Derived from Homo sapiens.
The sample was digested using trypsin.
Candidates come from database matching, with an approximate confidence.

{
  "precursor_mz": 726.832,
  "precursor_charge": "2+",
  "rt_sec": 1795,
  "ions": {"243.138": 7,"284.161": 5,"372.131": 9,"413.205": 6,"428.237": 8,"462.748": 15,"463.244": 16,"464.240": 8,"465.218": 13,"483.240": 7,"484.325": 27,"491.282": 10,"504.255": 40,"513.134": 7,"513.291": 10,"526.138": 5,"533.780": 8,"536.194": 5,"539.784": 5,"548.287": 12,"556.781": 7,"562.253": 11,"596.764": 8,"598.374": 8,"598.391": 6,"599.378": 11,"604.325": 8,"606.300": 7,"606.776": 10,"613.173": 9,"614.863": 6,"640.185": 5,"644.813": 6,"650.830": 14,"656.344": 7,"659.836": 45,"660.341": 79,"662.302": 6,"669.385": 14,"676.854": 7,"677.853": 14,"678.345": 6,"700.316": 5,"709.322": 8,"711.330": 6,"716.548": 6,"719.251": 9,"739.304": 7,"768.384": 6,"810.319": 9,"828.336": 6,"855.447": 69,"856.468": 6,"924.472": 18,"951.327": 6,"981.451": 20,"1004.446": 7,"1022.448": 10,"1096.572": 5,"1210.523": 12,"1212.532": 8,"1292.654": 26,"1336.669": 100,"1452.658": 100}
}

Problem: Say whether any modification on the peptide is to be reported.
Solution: Yes, it carries phosphorylation on S5 and carbamidomethylation on C7.

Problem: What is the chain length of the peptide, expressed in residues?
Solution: 12 amino acid residues.

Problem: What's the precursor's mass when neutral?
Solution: By the relation M = (m/z − 1.00728) × 2, M is 1451.649 Da.

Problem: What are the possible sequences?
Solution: {"ELSTS(+79.97)PC(+57.02)NPIVR": 0.99}

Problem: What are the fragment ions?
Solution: 1452.658: precursor; 855.447: y7; 484.325: y4; 924.472: y8-H3PO4; 462.748: y8-H3PO4^2; 677.853: precursor-H3PO4^2; 1210.523: y10; 562.253: y9^2; 1022.448: y8; 372.131: PC(+57.02)N internal; 598.374: y5; 596.764: y10-H2O^2; 428.237: y7^2; 243.138: b2; 1004.446: y8-H2O; 556.781: y10-H3PO4^2; 413.205: b4-H2O; 662.302: y11^2; 951.327: b8-H2O; 526.138: TS(+79.97)PC(+57.02) internal

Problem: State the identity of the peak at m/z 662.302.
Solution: That peak, m/z 662.302, is y11^2: the last 11 residues (LSTSPCNPIVR), charge 2+.

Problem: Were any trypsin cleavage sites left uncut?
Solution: No missed sites.

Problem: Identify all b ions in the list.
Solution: b2.